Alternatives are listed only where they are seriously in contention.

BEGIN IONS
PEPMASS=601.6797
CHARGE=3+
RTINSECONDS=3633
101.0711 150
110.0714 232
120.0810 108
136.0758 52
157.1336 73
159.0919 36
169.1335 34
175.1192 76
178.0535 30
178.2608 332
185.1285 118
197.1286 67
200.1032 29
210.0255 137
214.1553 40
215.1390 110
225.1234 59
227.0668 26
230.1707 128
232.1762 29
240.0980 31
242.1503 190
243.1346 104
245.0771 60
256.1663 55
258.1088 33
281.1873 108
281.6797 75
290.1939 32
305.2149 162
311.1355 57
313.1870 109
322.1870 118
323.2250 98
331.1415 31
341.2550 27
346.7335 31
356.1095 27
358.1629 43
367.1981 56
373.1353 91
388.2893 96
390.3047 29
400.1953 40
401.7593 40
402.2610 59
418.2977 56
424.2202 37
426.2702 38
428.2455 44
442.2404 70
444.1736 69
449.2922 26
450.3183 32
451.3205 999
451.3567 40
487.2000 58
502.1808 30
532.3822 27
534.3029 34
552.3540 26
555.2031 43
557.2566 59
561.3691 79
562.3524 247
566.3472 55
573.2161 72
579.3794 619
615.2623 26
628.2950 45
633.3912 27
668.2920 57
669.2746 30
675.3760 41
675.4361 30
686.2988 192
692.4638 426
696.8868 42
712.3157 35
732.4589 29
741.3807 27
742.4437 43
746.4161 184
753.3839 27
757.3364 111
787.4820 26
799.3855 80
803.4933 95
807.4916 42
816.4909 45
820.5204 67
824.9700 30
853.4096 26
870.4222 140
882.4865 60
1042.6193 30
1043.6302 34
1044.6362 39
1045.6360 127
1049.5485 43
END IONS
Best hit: IEDEQALALQLQK(+304.21) (99%)
Modifications: a TMTpro tag on K13; Elemental formula: C73[13C]7H136N18[15N]2O26; Share of listed intensity explained: 56%; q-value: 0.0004; Protein: Myosin-6 (Myh6, Q02566); Position in protein: 1096-1108; Taxon: Mus musculus; Precursor neutral mass: 1802.017 Da; Stretches of unproven order: I1-E2
Fragment matches: y1 at 451.3205, y2 at 579.3794, y2^2+ at 290.1939, y3 at 692.4638, y3^2+ at 346.7335, y4 at 820.5204, b2 at 243.1346, b3 at 358.1629, b4 at 487.2000, b5 at 615.2623, b6 at 686.2988, b7 at 799.3855, b8 at 870.4222, y2-H2O at 561.3691, y2-NH3 at 562.3524, y2-NH3^2+ at 281.6797, y3-NH3 at 675.4361, y4-NH3 at 803.4933, b2-H2O at 225.1234, b6-H2O at 668.2920, b6-NH3 at 669.2746, a2 at 215.1390, internal AL-CO at 157.1336, internal AL at 185.1285, internal QA at 200.1032, internal LQ-CO at 214.1553, internal ED-H2O at 227.0668, internal EQ-H2O at 240.0980, internal LQ at 242.1503, internal ED at 245.0771, internal ALA at 256.1663, internal EQ at 258.1088, internal QAL at 313.1870, internal DEQ at 373.1353, internal LALQ at 426.2702, internal DEQA at 444.1736, internal EDEQ at 502.1808, immonium Q at 101.0711, tag ion at 305.2149

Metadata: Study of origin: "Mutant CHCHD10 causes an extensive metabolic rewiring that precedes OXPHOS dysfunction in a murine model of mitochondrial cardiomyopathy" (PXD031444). The sample was prepared from Mus musculus. The sample: material: heart. The enzyme used for digestion was trypsin. Spectra from Orbitrap Fusion Lumos, fragmentation method HCD.